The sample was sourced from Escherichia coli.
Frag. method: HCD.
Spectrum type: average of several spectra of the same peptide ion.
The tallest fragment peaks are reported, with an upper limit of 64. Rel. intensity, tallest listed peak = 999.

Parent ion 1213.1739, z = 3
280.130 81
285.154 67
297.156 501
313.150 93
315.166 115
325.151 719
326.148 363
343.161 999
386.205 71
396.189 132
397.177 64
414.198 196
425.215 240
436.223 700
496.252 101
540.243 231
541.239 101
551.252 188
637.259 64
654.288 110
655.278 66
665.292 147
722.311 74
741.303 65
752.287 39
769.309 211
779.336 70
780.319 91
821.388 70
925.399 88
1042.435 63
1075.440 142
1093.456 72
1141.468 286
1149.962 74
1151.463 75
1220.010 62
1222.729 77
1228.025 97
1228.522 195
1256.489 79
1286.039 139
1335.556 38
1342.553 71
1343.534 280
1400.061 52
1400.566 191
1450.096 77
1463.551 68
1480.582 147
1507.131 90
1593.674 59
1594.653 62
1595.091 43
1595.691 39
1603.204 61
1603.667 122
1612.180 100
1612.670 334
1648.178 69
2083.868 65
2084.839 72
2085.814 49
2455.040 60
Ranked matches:
  ENVAPNN(deam)VDNN(deam)GVNTGSGGTMLHSDGSSMNNDGMTK: 30%
  ENVAPNNVDN(deam)N(deam)GVNTGSGGTMLHSDGSSMNNDGMTK: 20%
  ENVAPNNVDNN(deam)GVN(deam)TGSGGTMLHSDGSSMNNDGMTK: 15%
  ENVAPN(deam)NVDNN(deam)GVNTGSGGTMLHSDGSSMNNDGMTK: 10%
Assignments under the best match: 285.154 NVA internal, 315.166 a3, 325.151 b3-H2O, 326.148 b3-H2O 13C, 343.161 b3, 386.205 a4, 396.189 b4-H2O, 397.177 b4-NH3, 414.198 b4, 436.223 y4, 551.252 y5, 655.278 PNN(deam)VDN internal, 665.292 y6, 722.311 b7-H2O, 779.336 y7, 821.388 b8-H2O, 1042.435 y21^2, 1141.468 y11, 1149.962 y23^2, 1228.025 y25^2, 1228.522 y25^2 13C, 1256.489 y12, 1342.553 y27^2, 1343.534 y13, 1400.061 y28^2, 1463.551 y14-NH3, 1480.582 y14, 1507.131 y30^2, 1593.674 y15, 1594.653 b16-NH3, 1603.667 y32-H2O^2, 1612.670 y32^2, 1648.178 y33^2, 2083.868 y21, 2084.839 y21 13C, 2085.814 y21 13C2, 2455.040 y25